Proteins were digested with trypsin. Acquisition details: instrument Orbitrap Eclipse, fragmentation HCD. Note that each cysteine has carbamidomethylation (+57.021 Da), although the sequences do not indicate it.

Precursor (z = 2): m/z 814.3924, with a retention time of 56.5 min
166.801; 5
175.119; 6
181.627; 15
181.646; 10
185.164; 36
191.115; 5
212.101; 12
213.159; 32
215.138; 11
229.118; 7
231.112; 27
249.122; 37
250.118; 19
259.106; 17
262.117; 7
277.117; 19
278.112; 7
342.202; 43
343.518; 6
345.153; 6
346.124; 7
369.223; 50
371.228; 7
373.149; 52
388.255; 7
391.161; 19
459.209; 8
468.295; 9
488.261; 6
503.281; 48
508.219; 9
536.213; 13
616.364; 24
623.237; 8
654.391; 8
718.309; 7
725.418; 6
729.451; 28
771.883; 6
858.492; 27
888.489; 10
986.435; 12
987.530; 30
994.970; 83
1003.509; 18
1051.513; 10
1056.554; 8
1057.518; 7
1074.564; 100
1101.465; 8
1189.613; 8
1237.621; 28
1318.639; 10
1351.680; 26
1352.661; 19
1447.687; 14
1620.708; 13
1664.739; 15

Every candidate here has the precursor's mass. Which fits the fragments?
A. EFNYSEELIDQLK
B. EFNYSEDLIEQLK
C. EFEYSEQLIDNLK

Choice A (EFNYSEELIDQLK). Number of matched b and y ions: 11 for A, 8 for B and 2 for C.

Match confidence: 0.99
Peak labels: 229.118 is int(ID); 249.122 is a2; 250.118 is int(NY-CO); 259.106 is b2-H2O; 262.117 is int(FN); 277.117 is b2; 278.112 is int(NY); 342.202 is int(LID); 346.124 is int(SEE); 371.228 is y3-NH3; 373.149 is b3-H2O; 388.255 is y3; 391.161 is b3; 459.209 is int(SEEL); 503.281 is y4; 536.213 is b4-H2O; 616.364 is y5; 623.237 is b5-H2O; 729.451 is y6; 858.492 is y7; 987.530 is y8; 1056.554 is y9-H2O; 1074.564 is y9; 1237.621 is y10; 1351.680 is y11